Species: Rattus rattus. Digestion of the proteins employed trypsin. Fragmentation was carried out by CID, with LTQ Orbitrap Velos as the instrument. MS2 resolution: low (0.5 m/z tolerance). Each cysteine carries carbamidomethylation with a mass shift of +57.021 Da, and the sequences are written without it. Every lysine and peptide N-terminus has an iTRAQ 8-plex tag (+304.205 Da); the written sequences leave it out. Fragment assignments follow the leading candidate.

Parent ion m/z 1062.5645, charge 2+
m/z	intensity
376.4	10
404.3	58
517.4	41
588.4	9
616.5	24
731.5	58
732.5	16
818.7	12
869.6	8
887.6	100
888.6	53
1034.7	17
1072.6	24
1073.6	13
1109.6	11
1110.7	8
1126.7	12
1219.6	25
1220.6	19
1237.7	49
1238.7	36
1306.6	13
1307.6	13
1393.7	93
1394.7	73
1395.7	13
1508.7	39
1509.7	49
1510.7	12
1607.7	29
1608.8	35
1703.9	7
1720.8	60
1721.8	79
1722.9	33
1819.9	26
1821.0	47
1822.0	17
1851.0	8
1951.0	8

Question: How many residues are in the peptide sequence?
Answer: 17 residues long.

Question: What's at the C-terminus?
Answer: R, arginine.

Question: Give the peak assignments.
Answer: 376.4: a1 | 404.3: b1 | 517.4: b2 | 588.4: a3 | 616.5: b3 | 731.5: b4 | 732.5: b4 M+1 | 818.7: b5 | 887.6: y8 or b6-H2O | 1034.7: b7-H2O | 1072.6: y10 | 1073.6: y10 M+1 | 1109.6: b8 | 1110.7: b8 M+1 | 1219.6: y11 | 1237.7: b9 | 1238.7: b9 M+1 | 1306.6: y12 | 1307.6: y12 M+1 | 1393.7: y13 | 1394.7: y13 M+1 | 1508.7: y14 | 1607.7: y15 | 1608.8: y15 M+1 | 1720.8: y16 | 1721.8: b14 | 1722.9: b14 M+1 | 1851.0: b15

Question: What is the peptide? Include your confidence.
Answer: VLVDSSFGQPTTQGEVR [almost certain]

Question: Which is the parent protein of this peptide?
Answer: Cleavage and polyadenylation specific factor 1 (Cpsf1, A0A0G2JYV2, Rattus norvegicus), residues 813 to 829; number of other genes with the same peptide: 1.

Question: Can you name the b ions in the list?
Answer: b1, b2, b3, b4, b5, b8, b9, b14 and b15.

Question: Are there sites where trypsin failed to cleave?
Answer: Count: 0.

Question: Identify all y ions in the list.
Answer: y10, y11, y12, y13, y14, y15 and y16.